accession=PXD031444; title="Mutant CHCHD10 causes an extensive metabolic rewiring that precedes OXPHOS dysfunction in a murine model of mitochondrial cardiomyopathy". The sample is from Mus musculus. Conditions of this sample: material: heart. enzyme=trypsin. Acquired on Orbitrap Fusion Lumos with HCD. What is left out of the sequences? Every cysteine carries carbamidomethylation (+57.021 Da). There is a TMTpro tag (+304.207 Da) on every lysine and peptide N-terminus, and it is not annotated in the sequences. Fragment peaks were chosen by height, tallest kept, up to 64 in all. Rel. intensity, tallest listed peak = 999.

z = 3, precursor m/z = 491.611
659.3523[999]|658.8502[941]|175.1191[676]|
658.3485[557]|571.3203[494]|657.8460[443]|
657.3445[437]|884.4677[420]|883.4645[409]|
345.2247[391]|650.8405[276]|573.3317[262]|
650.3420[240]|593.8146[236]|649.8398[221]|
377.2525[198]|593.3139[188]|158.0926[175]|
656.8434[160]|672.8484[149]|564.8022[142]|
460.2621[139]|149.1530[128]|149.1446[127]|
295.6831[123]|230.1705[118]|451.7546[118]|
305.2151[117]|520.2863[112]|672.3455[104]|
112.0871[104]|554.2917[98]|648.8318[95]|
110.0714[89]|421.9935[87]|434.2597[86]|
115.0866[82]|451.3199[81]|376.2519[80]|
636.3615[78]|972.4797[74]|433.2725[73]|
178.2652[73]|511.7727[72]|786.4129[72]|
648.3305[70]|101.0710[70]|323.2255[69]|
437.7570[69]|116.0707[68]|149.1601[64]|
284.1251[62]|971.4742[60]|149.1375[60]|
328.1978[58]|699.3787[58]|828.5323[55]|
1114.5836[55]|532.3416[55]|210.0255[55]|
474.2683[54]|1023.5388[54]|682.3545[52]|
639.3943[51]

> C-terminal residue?
Arginine, i.e. R.

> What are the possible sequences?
{"ERPSQPEGLR": "99%"}

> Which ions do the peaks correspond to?
m/z 101.0710: immonium Q
m/z 112.0871: immonium R-NH3
m/z 158.0926: y1-NH3
m/z 175.1191: y1
m/z 284.1251: PEG internal
m/z 295.6831: b2^2
m/z 305.2151: cleaved tag
m/z 328.1978: y3-NH3
m/z 345.2247: y3
m/z 434.2597: b1
m/z 451.7546: b5^2
m/z 474.2683: y4
m/z 511.7727: y9-NH3^2
m/z 520.2863: y9^2
m/z 554.2917: y5-NH3
m/z 564.8022: b7^2
m/z 571.3203: y5
m/z 573.3317: b2-NH3
m/z 593.3139: b8^2
m/z 593.8146: b8^2 isotope
m/z 682.3545: y6-NH3
m/z 699.3787: y6
m/z 786.4129: y7
m/z 883.4645: y8
m/z 884.4677: y8 isotope

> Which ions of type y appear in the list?
y1, y3, y4, y5, y6, y7, y8 and y9.

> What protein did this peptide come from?
Eukaryotic translation initiation factor 4 gamma 1 (Eif4g1, Q6NZJ6), residues 1198 to 1207.